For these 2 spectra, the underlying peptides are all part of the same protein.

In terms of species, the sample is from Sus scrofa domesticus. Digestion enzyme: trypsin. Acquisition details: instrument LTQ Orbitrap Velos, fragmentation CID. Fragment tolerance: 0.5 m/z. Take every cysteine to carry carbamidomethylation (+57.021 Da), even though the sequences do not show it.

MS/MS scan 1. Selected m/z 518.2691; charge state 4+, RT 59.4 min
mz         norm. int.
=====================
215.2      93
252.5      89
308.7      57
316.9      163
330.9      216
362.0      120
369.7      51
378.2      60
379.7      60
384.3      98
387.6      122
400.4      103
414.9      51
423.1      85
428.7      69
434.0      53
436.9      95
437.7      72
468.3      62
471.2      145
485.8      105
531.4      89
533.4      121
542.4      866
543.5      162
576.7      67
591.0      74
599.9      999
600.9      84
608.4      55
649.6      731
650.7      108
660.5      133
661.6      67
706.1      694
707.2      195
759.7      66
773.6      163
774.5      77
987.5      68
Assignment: LRNFELVDPSFQWHGPK (confident)
Peak labels: 542.4 [y9^2+] | 362.0 [y9^3+] | 599.9 [y10^2+] | 400.4 [y10^3+] | 649.6 [y11^2+] | 706.1 [y12^2+] | 471.2 [y12^3+] | 384.3 [b3] | 531.4 [b4] | 660.5 [b5] | 330.9 [b5^2+] | 773.6 [b6] | 387.6 [b6^2+] | 436.9 [b7^2+] | 987.5 [b8] | 533.4 [y9-18^2+] | 661.6 [b5 iso1] | 774.5 [b6 iso1]

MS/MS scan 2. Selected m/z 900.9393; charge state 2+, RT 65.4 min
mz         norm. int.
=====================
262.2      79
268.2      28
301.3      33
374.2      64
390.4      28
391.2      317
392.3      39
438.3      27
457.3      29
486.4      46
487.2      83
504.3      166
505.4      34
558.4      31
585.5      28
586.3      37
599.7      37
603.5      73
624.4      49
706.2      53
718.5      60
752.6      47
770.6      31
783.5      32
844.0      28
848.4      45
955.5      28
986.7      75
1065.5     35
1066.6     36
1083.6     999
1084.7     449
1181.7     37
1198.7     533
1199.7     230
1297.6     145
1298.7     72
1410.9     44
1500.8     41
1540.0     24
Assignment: NFELVDPSFQWHGPK (confident)
Peak labels: 301.3 [y3] | 438.3 [y4] | 624.4 [y5] | 752.6 [y6] | 986.7 [y8] | 1083.6 [y9] | 1198.7 [y10] | 1297.6 [y11] | 1410.9 [y12] | 706.2 [y12^2+] | 844.0 [y14^2+] | 262.2 [b2] | 391.2 [b3] | 504.3 [b4] | 603.5 [b5] | 718.5 [b6] | 1500.8 [b12] | 1065.5 [y9-18] | 1066.6 [y9-17] | 1181.7 [y10-17] | 374.2 [b3-17] | 486.4 [b4-18] | 487.2 [b4-17] | 585.5 [b5-18] | 586.3 [b5-17] | 392.3 [b3 iso1] | 505.4 [b4 iso1] | 1084.7 [y9 iso1] | 1199.7 [y10 iso1] | 1298.7 [y11 iso1]

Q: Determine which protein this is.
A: Zona pellucida-binding protein 1 (ZPBP, Q29108).

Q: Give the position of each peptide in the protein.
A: LRNFELVDPSFQWHGPK (90-106), NFELVDPSFQWHGPK (92-106).

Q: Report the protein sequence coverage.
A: Coverage 5% (17/350 residues).